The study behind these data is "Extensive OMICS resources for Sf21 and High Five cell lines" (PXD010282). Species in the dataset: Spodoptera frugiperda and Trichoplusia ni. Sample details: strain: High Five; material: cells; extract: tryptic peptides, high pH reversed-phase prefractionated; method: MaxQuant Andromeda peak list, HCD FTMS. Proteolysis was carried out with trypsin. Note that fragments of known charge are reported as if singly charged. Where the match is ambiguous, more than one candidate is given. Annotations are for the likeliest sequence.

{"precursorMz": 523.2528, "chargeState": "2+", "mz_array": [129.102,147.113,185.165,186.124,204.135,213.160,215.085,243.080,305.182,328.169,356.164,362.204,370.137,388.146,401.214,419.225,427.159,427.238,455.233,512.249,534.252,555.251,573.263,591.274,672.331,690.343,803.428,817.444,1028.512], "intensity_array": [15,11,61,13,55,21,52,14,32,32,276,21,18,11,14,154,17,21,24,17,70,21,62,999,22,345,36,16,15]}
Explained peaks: 591.274 (y7), 690.343 (y8), 356.164 (b3), 419.225 (y5), 534.252 (y6), 573.263 (y7-H2O), 185.165 (internal VL-CO), 204.135 (y2), 215.085 (a2), 803.428 (y9), 305.182 (y3), 328.169 (a3), 455.233 (b4), 672.331 (y8-H2O), 362.204 (y4), 213.160 (internal VL), 427.238 (a4), 129.102 (y1-H2O), 243.080 (b2), 401.214 (y5-H2O), 186.124 (y2-H2O), 147.113 (y1)
Sequences that fit:
  C(+39.99)VLVGDGGTGK | moderate, 75%
Precursor neutral mass: 1044.491 Da